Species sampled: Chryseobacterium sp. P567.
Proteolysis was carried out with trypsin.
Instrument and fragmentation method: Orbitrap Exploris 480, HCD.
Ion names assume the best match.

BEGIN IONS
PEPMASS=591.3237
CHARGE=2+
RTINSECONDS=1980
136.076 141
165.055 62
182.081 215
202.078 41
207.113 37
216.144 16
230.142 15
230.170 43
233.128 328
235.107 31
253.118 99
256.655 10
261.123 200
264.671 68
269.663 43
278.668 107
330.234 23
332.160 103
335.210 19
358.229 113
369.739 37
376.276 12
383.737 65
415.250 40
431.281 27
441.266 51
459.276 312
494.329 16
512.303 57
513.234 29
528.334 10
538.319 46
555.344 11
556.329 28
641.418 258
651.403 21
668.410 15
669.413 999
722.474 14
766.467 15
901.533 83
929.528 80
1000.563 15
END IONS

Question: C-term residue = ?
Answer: Tyrosine (Y).

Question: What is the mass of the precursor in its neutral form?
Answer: From (m/z − 1.00728) × 2 we get 1180.633 Da.

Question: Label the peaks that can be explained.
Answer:
669.41: b4
233.13: int(PY-CO)
459.28: b2
641.42: a4
182.08: y1
261.12: int(PY)
136.08: Imm-Y
358.23: b1
332.16: int(PYA)
253.12: y2
901.53: a6
929.53: b6
441.27: b2-H2O
538.32: b3-H2O
230.17: tag ion
235.11: y2-H2O
513.23: y4
556.33: b3
431.28: a2
330.23: a1
651.40: b4-H2O
1000.56: b7
766.47: b5
528.33: a3

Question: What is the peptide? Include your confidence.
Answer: (tmt)-QTPLPYAY
Posterior probability: 0.99
Next best: none close

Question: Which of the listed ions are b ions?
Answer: b1, b2, b3, b4, b5, b6 and b7.

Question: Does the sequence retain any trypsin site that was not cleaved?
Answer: Zero.

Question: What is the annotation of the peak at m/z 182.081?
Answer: The peak at m/z 182.081 is y1: the last residue (Y), charge 1+.

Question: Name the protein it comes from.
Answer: Superoxide dismutase (EG352_16895, A0A1Z3W7F0, Chryseobacterium indologenes), residues 24 to 31 (other genes whose proteins hold it: 5).